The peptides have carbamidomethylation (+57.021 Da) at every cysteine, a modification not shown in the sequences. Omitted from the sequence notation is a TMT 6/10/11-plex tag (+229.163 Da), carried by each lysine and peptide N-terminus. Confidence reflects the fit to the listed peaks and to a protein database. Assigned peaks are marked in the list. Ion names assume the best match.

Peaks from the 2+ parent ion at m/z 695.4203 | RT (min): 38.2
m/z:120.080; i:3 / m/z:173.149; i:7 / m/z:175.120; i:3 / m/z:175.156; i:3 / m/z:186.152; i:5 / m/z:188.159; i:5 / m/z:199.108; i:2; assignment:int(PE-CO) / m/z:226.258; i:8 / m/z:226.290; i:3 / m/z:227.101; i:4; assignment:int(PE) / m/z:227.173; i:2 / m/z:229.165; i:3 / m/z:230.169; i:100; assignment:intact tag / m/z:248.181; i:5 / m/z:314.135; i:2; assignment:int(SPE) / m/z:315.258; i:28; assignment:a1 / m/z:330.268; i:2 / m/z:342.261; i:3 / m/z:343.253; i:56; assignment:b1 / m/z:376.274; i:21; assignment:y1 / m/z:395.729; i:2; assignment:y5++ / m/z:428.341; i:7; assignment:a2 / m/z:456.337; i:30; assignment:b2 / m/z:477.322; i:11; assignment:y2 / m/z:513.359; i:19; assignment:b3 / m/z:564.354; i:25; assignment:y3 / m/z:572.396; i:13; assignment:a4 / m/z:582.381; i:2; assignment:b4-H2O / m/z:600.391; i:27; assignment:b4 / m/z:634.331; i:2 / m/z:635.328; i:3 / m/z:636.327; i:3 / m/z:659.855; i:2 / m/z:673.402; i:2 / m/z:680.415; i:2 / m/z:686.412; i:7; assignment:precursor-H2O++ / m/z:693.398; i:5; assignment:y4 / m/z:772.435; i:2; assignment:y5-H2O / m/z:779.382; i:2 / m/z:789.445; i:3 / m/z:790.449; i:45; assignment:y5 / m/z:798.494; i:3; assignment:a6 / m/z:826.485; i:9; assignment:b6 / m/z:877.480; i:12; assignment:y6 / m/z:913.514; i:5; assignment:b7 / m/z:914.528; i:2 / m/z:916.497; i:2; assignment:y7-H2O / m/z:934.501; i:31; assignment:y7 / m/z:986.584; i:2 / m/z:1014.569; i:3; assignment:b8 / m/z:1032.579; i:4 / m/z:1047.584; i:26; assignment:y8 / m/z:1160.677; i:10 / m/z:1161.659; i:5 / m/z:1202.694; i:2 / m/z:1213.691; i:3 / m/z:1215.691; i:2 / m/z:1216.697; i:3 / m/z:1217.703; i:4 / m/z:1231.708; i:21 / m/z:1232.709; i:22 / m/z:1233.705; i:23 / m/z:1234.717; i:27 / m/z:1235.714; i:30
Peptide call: LLGSPESTK (0.99)
Mods: only the fixed ones
Molecular formula: C56[13C]8H110N12[15N]2O19
Precursor mass error: -1.5 ppm
Explained intensity: 68%
Cleavages seen: 8 of 8
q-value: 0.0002
Measured neutral mass: 1388.826 Da

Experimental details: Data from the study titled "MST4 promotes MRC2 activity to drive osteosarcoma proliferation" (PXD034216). The sample was obtained from Homo sapiens. Recorded for this sample: strain: SaOS-2; material: osteosarcoma cells; tmt mix: MST4 overexpression and empty vector control, three replicates each. Enzymatic digestion was performed using trypsin. Tandem mass spectra were obtained on Orbitrap Fusion by means of HCD fragmentation.